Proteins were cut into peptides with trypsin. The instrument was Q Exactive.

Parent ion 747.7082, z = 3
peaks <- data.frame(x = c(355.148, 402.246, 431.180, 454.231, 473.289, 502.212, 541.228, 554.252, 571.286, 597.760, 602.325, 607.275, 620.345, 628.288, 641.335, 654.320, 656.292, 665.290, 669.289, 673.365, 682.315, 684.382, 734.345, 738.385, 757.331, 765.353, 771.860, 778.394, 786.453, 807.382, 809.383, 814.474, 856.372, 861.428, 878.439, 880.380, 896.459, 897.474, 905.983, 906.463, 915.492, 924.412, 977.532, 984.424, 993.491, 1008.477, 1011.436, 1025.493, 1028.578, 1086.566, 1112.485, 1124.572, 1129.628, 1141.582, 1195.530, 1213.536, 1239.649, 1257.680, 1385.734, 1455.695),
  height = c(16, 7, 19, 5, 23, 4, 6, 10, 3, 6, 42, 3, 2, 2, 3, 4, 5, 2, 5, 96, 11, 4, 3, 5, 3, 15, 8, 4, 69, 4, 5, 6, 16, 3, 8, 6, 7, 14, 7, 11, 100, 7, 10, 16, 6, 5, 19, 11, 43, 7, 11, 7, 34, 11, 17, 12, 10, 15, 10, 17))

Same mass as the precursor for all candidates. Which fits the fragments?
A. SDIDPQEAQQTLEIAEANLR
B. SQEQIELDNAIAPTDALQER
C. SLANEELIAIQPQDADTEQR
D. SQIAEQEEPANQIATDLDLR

A - SDIDPQEAQQTLEIAEANLR.

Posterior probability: 99%
Interpreted peaks: y3 at 402.246, y4 at 473.289, y5 at 602.325, y6 at 673.365, y7 at 786.453, y8 at 915.492, y9 at 1028.578, y10 at 1129.628, y11 at 1257.680, y12 at 1385.734, y16++ at 905.983, b4 at 431.180, b6 at 656.292, b8 at 856.372, b9 at 984.424, b10 at 1112.485, b11 at 1213.536, y8-H2O at 897.474, y11-H2O at 1239.649, y11-H2O++ at 620.345, b11-H2O at 1195.530, internal-IDPQ at 454.231, internal-PQEAQQ at 682.315